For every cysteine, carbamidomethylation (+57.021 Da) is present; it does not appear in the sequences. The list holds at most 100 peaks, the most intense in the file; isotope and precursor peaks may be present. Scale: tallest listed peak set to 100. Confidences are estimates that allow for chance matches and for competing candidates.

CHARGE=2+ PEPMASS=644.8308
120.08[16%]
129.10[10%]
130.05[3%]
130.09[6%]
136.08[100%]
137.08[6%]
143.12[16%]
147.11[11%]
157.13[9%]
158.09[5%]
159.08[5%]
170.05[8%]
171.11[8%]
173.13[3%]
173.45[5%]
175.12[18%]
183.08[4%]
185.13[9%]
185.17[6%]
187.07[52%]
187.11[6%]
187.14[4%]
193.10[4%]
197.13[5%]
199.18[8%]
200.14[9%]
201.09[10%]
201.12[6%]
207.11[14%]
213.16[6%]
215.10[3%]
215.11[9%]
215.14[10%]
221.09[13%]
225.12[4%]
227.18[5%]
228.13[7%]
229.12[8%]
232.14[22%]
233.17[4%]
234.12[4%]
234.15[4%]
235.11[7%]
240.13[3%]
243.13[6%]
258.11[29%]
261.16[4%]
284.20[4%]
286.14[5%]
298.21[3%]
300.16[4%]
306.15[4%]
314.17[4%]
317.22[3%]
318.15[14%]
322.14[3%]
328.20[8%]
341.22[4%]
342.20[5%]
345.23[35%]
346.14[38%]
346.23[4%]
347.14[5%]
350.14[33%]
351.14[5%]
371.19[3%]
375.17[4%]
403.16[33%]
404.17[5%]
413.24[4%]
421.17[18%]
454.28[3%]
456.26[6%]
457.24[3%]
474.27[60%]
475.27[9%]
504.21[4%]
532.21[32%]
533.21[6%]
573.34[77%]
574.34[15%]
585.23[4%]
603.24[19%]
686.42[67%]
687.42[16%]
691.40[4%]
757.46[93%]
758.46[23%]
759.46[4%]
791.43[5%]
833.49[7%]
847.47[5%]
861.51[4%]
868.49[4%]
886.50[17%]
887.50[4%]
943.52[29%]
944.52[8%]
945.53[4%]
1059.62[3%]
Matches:
#1 [-17.0265]-QAYGEALVELGR [99%]
Mods: cyclisation to pyroglutamate on the N-terminus; Elemental formula: C57H89N15O19; Monoisotopic mass: 1287.6459 Da; Explained intensity: 86%; Bond coverage: 10 of 11; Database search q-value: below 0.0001; Precursor neutral mass: 1287.647 Da; Residues the ladder does not order: Q1-A2
Annotated peaks:
175.12  y1
232.14  y2
345.23  y3
474.27  y4
573.34  y5
686.42  y6
757.46  y7
886.50  y8
943.52  y9
183.08  b2
346.14  b3
403.16  b4
532.21  b5
603.24  b6
158.09  y1-NH3
215.11  y2-NH3
328.20  y3-NH3
456.26  y4-H2O
457.24  y4-NH3
868.49  y8-H2O
585.23  b6-H2O
318.15  a3
375.17  a4
504.21  a5
143.12  int. LG-CO
157.13  int. AL-CO
159.08  int. GE-CO
171.11  int. LG
185.13  int. AL
185.17  int. LV-CO
187.07  int. GE
193.10  int. YG-CO
201.09  int. EA
201.12  int. VE-CO
207.11  int. AY-CO
213.16  int. LV
215.14  int. EL-CO
221.09  int. YG
225.12  int. EL-H2O
229.12  int. VE
235.11  int. AY
243.13  int. EL
258.11  int. GEA
284.20  int. ALV
300.16  int. ELG
314.17  int. EAL
342.20  int. LVE
350.14  int. YGE
371.19  int. GEAL
413.24  int. EALV
421.17  int. AYGE
136.08  imm Y
137.08  imm Y M+1
346.23  y3 M+1
347.14  b3 M+1
351.14  int. YGE M+1
404.17  b4 M+1
475.27  y4 M+1
533.21  b5 M+1
574.34  y5 M+1
687.42  y6 M+1
758.46  y7 M+1
759.46  y7 M+2
887.50  y8 M+1
944.52  y9 M+1
945.53  y9 M+2

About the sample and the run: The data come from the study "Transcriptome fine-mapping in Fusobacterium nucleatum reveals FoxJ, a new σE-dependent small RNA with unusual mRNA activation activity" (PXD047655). The material is from Fusobacterium nucleatum subsp. nucleatum ATCC 23726. The sample: strain: ATCC 23726; material: cells; genome: NZ_CP028109.1. The enzyme used for digestion was trypsin. Measured on Orbitrap Fusion (HCD).